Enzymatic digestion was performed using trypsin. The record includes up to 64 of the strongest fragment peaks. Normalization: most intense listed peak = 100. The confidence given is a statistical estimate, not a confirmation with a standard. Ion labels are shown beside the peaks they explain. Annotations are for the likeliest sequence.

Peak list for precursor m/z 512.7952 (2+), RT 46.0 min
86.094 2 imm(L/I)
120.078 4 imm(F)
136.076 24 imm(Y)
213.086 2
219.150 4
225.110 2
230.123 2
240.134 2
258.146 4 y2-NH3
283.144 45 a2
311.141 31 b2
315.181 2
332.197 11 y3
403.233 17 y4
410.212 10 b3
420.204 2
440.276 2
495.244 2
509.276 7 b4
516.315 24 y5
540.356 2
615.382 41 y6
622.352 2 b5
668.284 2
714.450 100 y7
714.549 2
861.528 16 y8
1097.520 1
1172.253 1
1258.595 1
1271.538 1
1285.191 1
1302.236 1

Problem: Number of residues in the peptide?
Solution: Peptide length = 9 residues.

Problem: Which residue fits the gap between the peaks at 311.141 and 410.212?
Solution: With a residue mass of 99.068, valine (V) matches the gap of 99.071.

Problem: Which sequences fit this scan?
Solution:
1. YFVVIAGQK - confident, 99%

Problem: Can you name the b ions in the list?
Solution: b2, b3, b4 and b5.